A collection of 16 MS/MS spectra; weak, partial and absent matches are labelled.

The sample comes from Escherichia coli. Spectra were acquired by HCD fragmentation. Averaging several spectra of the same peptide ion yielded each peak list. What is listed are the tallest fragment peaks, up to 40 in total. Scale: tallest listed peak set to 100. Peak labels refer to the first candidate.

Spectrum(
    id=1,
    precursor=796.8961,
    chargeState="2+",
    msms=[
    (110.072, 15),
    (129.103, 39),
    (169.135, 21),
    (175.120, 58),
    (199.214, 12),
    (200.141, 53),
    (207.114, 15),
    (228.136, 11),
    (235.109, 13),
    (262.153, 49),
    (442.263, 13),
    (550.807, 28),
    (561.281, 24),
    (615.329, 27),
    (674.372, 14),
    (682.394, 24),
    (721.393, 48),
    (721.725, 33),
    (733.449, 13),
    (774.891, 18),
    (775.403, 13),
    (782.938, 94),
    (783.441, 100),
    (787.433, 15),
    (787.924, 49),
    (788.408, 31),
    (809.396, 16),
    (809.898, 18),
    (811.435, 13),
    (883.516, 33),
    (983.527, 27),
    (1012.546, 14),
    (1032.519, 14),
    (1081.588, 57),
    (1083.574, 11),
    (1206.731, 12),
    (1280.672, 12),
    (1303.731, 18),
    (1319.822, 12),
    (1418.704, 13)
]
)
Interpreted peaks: y1 +R (175.120); y5 (561.281); y6 +L (674.372); y10 2+ (550.807); y11 2+ +E (615.329); b2 +AY (235.109); b9 (1032.519); y9-NH3 (1012.546); y10-NH3 (1083.574); a2 (207.114)
Best candidate: AYEEAAQRLPGTMR
Chance of being right: 0.90

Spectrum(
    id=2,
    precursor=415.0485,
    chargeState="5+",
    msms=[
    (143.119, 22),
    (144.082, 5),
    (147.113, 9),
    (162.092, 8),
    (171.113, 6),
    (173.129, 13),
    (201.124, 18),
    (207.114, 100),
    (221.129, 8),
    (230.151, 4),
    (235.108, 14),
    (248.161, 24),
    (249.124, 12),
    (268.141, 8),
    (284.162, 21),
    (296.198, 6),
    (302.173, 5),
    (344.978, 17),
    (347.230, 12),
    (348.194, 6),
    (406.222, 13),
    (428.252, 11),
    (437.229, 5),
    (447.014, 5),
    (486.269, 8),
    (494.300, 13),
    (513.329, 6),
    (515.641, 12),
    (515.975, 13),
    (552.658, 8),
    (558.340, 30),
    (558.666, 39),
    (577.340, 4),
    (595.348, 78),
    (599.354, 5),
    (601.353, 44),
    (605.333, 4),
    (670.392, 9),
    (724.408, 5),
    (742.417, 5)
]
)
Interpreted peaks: y1 +K (147.113); y14 3+ (558.340); y15 3+ +E (601.353); b2 +AV (171.113); a2 (143.119); y14 3+ 13C (558.666)
Best candidate: AVVESIQRVSRPGLRIYK
Chance of being right: 0.90

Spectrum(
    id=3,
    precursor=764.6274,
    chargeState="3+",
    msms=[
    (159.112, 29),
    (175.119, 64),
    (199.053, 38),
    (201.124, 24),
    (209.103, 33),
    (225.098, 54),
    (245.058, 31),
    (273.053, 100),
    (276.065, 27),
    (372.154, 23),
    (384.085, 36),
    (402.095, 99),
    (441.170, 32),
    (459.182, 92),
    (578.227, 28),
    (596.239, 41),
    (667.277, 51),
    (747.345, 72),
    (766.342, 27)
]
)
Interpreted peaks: y3 +ESH (372.154); y4 +S (459.182); y5 +H (596.239); y6 +A (667.277); y7 +V (766.342); b2 +C[+39.9949]E (273.053); b3 +E (402.095); y2-H2O (225.098); y4-H2O (441.170); y5-H2O (578.227); b3-H2O (384.085); a2 (245.058); AH internal (209.103); DC[+57.0215] internal (276.065)
Best candidate: C[+39.9949]EEVDC[+57.0215]QNHGNAEVAHSESH
Chance of being right: 0.90

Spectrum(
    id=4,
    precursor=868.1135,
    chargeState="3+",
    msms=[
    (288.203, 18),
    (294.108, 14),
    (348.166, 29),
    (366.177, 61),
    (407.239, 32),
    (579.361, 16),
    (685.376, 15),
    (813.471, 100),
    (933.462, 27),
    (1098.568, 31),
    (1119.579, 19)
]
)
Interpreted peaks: y4 (579.361); y6 +PH (813.471); y6 2+ (407.239); b3 +DLH (366.177); b8 (933.462); b3-H2O (348.166)
Best candidate: DLHPELEVIGTNADDAVPHYLRK
Chance of being right: 0.60
Other possibilities: something else (0.40)

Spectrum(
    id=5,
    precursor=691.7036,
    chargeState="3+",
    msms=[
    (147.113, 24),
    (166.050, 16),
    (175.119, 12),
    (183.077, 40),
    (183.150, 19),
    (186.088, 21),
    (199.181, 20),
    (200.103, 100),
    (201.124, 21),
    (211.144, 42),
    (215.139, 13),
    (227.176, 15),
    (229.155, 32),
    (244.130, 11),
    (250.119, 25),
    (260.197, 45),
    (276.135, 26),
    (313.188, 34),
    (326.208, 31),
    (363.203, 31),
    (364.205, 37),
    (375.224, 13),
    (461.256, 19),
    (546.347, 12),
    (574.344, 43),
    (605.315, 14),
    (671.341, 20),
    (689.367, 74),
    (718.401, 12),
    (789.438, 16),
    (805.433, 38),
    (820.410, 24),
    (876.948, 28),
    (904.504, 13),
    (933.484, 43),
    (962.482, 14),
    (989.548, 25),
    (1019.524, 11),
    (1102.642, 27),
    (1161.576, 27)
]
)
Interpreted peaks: y1 +K (147.113); y2 +L (260.197); y3 +D (375.224); y5 +TE (605.315); y7 +LS (805.433); y8 +V (904.504); y9 +D (1019.524); b2 +AQ (200.103); b3 +L (313.188); b2-NH3 (183.077)
Best candidate: AQLLTDLADLDVLSTEDLK
Chance of being right: 0.98

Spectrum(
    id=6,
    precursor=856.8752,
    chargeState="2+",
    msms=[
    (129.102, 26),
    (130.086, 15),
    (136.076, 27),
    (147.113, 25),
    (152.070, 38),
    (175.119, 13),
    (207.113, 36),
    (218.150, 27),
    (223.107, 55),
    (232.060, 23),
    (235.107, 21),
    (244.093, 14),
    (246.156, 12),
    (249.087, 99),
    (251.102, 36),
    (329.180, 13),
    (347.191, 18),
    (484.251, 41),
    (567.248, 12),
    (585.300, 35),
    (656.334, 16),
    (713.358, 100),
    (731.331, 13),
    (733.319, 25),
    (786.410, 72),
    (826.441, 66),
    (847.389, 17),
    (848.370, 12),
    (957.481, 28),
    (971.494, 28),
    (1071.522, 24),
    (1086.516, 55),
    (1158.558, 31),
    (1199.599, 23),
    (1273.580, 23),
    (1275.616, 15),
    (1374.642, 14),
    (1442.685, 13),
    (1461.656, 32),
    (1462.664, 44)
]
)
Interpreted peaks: y1 +K (147.113); y2 +A (218.150); y3 +E (347.191); y4 +H (484.251); y5 +T (585.300); y6 +A (656.334); y7 +G (713.358); y8 +L (826.441); b2 +AY (235.107); y1-H2O (129.102); y1-NH3 (130.086); y3-H2O (329.180); a2 (207.113); YS-CO internal (223.107); YS internal (251.102); Imm-Y (136.076)
Best candidate: AYSTDSN[+0.9840]M[+15.9949]LGATHEAK
Chance of being right: 0.99

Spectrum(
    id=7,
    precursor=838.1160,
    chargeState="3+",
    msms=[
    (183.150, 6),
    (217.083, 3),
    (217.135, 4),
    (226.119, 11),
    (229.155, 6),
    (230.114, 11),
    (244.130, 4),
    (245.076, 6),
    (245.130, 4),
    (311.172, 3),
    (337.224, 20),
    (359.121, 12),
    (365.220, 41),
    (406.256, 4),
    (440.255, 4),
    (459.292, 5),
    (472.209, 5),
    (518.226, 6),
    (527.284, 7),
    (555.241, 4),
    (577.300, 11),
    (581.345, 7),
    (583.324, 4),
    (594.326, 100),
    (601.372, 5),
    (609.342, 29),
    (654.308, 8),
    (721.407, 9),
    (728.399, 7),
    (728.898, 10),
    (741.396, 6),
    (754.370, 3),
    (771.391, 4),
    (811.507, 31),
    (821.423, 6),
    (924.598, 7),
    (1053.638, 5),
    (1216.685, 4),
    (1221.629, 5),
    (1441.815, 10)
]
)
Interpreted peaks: y5 (459.292); y7 +AA (601.372); y9 +PL (811.507); y9 2+ (406.256); y10 +L (924.598); y11 +E (1053.638); y12 +Y (1216.685); y15 +PGA (1441.815); y15 2+ (721.407); b2 +DE (245.076); a2 (217.083); PGA internal (226.119); PGAYE internal (518.226)
Best candidate: DEN[+0.9840]ITIVWVPGAYELPLAAGALAK
Chance of being right: 0.90

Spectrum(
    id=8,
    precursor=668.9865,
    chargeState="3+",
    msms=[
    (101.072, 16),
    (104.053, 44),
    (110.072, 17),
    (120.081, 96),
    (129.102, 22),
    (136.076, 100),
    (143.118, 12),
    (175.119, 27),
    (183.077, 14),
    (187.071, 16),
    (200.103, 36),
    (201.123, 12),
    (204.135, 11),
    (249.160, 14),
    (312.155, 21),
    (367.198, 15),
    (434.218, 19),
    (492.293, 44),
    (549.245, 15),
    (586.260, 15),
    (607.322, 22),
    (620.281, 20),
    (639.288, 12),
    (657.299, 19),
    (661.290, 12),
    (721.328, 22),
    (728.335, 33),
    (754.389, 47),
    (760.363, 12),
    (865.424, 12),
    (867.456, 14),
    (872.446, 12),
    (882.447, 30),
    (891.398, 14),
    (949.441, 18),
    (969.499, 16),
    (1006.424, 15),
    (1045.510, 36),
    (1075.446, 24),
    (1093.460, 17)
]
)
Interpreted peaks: y1 +R (175.119); y4 +FGL (492.293); y5 +D (607.322); y6 +F (754.389); y7 +Q (882.447); y8 +Y (1045.510); b2 +AQ (200.103); y7-NH3 (865.424); b2-NH3 (183.077); Imm-Q (101.072); Imm-F (120.081); Imm-Y (136.076)
Best candidate: AQN[+0.9840]FEAVAQYQFDFGLR
Chance of being right: 0.60
Other possibilities: AQNFEAVAQ[+0.9840]YQFDFGLR (0.30)

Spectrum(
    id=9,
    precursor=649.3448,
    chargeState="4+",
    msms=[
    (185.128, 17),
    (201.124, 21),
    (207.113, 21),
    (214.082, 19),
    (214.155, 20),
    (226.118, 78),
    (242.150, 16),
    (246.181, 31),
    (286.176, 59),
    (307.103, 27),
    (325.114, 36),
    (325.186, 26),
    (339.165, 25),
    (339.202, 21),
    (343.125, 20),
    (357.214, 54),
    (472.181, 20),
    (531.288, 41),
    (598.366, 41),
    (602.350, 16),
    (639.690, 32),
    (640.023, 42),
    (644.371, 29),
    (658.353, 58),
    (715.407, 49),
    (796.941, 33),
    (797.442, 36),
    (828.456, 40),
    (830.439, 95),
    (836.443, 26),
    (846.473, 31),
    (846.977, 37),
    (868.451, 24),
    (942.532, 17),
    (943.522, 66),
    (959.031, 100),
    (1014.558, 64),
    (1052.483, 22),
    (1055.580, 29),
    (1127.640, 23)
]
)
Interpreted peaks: y2 +VK (246.181); y5 +LNE (602.350); y7 +HE (868.451); y14 2+ (796.941); y15 2+ +V (846.473); y17 2+ +PQ (959.031); y17 3+ (639.690); y3-H2O (357.214); b4-H2O (339.165); b16-H2O 2+ (797.442); PQV internal (325.186); y17 3+ 13C (640.023); y15 2+ 13C (846.977)
Best candidate: AVEGSSFPQVALLVRGDHELNEVK
Chance of being right: 0.90

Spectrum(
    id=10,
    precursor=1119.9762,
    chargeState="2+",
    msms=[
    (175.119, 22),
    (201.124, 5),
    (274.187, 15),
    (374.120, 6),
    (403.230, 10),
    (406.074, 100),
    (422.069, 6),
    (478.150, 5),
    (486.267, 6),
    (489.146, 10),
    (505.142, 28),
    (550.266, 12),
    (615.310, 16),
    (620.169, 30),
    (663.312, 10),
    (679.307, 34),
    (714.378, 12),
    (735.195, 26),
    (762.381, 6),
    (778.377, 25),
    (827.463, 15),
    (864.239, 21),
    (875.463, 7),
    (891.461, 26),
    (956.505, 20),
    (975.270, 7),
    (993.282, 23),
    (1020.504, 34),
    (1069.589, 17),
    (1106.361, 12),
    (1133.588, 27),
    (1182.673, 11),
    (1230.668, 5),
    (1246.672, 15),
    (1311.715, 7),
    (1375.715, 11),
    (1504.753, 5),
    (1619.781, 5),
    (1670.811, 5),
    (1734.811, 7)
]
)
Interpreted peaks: y1 +R (175.119); y2 +V (274.187); y3 +E (403.230); y4 +M[+15.9949] (550.266); y5 +E (679.307); y6 +V (778.377); y7 +L (891.461); y8 +E (1020.504); y9 +L (1133.588); y10 +L (1246.672); y11 +E (1375.715); y12 +E (1504.753); y13 +D (1619.781); y14 +D (1734.811); b3 +C[+39.9949]DM[+15.9949] (406.074); b4 +V (505.142); b5 +D (620.169); b6 +D (735.195); b7 +E (864.239); b8 +E (993.282); b9 +L (1106.361); y4-CH4SO (486.267); y5-CH4SO (615.310); y6-CH4SO (714.378); y7-CH4SO (827.463); y8-CH4SO (956.505); y9-CH4SO (1069.589); y10-CH4SO (1182.673); y11-CH4SO (1311.715); y14-CH4SO (1670.811); b8-H2O (975.270); DEE internal (374.120); DDEE internal (489.146)
Best candidate: C[+39.9949]DM[+15.9949]VDDEELLELVEM[+15.9949]EVR
Chance of being right: 0.99

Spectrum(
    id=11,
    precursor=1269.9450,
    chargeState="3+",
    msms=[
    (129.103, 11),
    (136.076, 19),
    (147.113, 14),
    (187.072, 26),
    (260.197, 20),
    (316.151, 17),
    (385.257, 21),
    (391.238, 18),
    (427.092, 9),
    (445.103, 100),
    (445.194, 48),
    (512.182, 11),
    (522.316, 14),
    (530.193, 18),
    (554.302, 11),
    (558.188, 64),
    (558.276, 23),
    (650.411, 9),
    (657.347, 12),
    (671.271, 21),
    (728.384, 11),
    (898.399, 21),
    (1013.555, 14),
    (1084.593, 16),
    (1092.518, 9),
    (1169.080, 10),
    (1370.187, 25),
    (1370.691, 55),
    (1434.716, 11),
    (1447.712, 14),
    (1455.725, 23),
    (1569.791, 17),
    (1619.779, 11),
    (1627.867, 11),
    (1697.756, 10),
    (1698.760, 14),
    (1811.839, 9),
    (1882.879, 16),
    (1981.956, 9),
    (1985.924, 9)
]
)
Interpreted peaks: y3 +PLR (385.257); y4 +H (522.316); y5 +K (650.411); y8 +SFE (1013.555); y9 +A (1084.593); y14 (1627.867); y24 2+ (1370.187); y26 2+ +GN (1455.725); b4 (445.103); b5 +I (558.188); b6 +I (671.271); b8 +NI (898.399); b4-H2O (427.092); a5 (530.193); GE internal (187.072); y24 2+ 13C (1370.691)
Best candidate: C[+39.9949]DGEIINIGNPENEASIEELGEMLLASFEKHPLR
Chance of being right: 0.90

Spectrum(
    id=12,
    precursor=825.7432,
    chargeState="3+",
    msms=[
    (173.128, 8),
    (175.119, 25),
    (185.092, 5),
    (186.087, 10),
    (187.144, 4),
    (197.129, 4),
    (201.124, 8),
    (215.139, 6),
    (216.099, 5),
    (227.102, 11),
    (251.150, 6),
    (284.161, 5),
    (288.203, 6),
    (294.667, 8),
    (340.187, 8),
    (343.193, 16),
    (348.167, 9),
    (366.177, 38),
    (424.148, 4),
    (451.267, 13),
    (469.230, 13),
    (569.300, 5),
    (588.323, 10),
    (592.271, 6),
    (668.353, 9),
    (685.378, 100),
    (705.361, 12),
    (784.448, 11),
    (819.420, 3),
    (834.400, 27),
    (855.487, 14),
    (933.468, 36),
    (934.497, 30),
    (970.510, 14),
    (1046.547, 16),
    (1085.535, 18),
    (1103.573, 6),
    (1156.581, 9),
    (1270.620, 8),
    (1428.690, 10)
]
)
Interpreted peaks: y1 +R (175.119); y2 +L (288.203); y3 +Y (451.267); y4 +H (588.323); y4 2+ (294.667); y5 +P (685.378); y5 2+ (343.193); y6 +V (784.448); y7 +A (855.487); y8 +D (970.510); y9 +D (1085.535); y10 +A (1156.581); b3 +DLH (366.177); b5 +PE (592.271); b6 +L (705.361); b7 +E (834.400); b8 +V (933.468); b9 +I (1046.547); b10 +G (1103.573); y5-NH3 (668.353); b3-H2O (348.167); a2 (201.124); VP internal (197.129); PE internal (227.102); LH internal (251.150); PEL internal (340.187); PELE internal (469.230)
Best candidate: DLHPELEVIGTN[+0.9840]ADDAVPHYLR
Chance of being right: 0.99

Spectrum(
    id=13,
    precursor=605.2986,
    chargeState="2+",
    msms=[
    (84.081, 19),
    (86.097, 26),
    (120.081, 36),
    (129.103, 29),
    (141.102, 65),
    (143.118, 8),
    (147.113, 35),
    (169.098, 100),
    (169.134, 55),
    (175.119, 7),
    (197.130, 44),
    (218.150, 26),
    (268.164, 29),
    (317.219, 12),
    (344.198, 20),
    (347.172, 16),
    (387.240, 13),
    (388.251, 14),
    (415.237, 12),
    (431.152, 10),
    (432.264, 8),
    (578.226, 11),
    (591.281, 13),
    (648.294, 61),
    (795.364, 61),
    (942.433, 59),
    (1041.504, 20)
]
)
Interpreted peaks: y1 +K (147.113); y2 +A (218.150); y6 (591.281); y7 +G (648.294); y8 +F (795.364); y9 +F (942.433); y10 +V (1041.504); b2 +AP (169.098); b3 +V (268.164); b4 +F (415.237); y1-H2O (129.103); a2 (141.102); a4 (387.240); PV-CO internal (169.134); PV internal (197.130); PVF internal (344.198); Imm-K-NH3 (84.081); Imm-F (120.081)
Best candidate: APVFFGGNSDAK
Chance of being right: 0.99

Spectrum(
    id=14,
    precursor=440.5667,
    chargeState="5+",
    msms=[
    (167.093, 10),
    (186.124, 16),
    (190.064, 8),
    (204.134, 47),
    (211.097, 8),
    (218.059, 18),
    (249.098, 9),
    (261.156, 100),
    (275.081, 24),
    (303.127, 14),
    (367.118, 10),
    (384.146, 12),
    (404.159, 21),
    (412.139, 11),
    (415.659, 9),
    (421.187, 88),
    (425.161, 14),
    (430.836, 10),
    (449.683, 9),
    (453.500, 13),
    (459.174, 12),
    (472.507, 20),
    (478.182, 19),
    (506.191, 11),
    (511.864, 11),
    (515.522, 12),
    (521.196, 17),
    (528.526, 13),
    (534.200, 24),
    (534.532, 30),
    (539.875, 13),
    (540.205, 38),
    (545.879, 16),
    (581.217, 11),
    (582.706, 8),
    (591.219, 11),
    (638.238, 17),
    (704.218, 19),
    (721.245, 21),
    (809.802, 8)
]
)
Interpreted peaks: y2 +GK (204.134); y3 +G (261.156); y4 +C[+57.0215] (421.187); y4 2+ (211.097); y5 +C[+57.0215] (581.217); y6 +G (638.238); y7 2+ +E (384.146); b2 +C[+57.0215]G (218.059); b3 +G (275.081); b4 +H (412.139); b7 +GHD (721.245); b11 2+ (591.219); b13 3+ +HG (459.174); b14 3+ +G (478.182); b15 3+ +E (521.196); b16 2+ +G (809.802); b16 3+ (540.205); y2-H2O (186.124); y4-NH3 (404.159); a2 (190.064)
Best candidate: C[+57.0215]GGHGHDHGHEHGGEGC[+57.0215]C[+57.0215]GGK
Chance of being right: 0.99

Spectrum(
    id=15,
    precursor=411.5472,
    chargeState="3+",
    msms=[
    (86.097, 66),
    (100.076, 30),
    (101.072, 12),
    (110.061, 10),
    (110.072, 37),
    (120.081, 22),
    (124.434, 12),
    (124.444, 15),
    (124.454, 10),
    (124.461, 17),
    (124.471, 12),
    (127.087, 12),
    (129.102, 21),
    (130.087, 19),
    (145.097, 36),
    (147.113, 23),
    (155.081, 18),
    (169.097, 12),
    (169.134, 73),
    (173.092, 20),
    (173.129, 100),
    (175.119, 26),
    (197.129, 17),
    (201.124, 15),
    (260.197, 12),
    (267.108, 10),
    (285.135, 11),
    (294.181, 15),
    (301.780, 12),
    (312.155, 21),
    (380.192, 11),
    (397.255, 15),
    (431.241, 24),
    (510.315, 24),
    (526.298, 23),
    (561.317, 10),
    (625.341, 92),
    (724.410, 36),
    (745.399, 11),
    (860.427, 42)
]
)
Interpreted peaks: y1 +K (147.113); y2 +F (294.181); y3 +H (431.241); y7 (745.399); y8 +N[+0.9840] (860.427); b2 +AT (173.092); y1-H2O (129.102); y1-NH3 (130.087); b2-H2O (155.081); a2 (145.097); Imm-H (110.072); Imm-F (120.081)
Best candidate: ATTVN[+0.9840]GGTVHFK
Chance of being right: 0.99

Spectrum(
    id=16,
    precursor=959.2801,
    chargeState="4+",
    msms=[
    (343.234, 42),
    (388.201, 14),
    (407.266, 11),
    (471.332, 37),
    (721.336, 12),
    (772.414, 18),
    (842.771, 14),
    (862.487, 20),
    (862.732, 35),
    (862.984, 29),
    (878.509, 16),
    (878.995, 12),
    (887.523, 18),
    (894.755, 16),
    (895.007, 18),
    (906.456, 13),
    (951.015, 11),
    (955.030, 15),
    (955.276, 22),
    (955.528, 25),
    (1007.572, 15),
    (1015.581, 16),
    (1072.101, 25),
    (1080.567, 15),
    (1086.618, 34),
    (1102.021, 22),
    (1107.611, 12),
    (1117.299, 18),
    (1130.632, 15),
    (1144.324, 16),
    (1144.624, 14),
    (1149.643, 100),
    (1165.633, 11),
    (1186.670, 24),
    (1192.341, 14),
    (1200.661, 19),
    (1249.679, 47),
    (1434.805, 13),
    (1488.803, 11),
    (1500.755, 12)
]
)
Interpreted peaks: y13 (1434.805); y31 3+ (1117.299); y32 3+ +P (1149.643); y32 4+ (862.487); y33 3+ +K (1192.341); b3 +C[+57.0215]VK (388.201); b19 2+ (1007.572); b20 2+ +E (1072.101); b22 2+ +WA (1200.661); y14-NH3 (1488.803); y20-NH3 2+ (1107.611); prec-NH3 4+ (955.030); PPIV internal (407.266); y32 4+ 13C (862.732); y32 4+ 13C2 (862.984); prec-NH3 4+ 13C (955.276); prec-NH3 4+ 13C2 (955.528)
Best candidate: C[+57.0215]VKPPIVIGDISRPAPITVEWAKYAQSLTDKPVKG
Chance of being right: 0.60
Other possibilities: something else (0.40)